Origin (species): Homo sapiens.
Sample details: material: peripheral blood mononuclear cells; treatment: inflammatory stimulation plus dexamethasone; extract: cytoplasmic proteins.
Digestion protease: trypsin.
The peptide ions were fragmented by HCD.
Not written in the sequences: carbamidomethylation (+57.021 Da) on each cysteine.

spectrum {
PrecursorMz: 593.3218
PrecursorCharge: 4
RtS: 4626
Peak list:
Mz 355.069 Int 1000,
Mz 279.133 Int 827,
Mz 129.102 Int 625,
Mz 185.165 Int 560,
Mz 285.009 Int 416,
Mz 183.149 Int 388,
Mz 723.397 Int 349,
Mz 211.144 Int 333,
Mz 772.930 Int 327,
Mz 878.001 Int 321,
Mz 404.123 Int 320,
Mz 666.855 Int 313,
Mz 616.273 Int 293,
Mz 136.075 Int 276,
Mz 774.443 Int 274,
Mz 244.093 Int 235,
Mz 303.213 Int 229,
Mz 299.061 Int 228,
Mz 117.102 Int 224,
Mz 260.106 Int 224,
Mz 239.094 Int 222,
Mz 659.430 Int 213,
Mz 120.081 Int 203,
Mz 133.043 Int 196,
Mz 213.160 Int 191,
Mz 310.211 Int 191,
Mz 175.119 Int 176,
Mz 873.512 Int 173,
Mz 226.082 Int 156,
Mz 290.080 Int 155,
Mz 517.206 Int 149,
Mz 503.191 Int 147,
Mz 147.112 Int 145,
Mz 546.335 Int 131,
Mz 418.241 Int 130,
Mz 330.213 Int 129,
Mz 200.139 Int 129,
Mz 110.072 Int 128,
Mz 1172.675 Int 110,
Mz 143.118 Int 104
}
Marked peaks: 129.102 y1-18, 723.397 y12^2, 772.930 y13^2, 878.001 y15^2, 404.123 CEN internal, 666.855 y11^2, 616.273 b5, 774.443 y6, 303.213 y2, 260.106 b2, 133.043 immonium C(cam), 310.211 PIV internal, 873.512 y7, 517.206 CENI internal, 503.191 b4, 147.112 y1, 546.335 y4, 418.241 y3, 330.213 y5^2, 1172.675 y10
Sequence: VCENIPIVLCGNKVDIKDRK
Certainty: 99%
Alternatives: none
Mods: only the fixed ones
Formula: C101H176N30O31S2
Monoisotopic mass: 2369.2559 Da
Precursor error: +0.9 ppm
Matched intensity: 44%
Bonds covered: 14 of 19
Protein: GTP-binding nuclear protein Ran (RAN, P62826)
Location: 111-130
Species: Homo sapiens
Order not fixed by the main ion series: V1-C2, E3-N4, P6-I7, G11-K13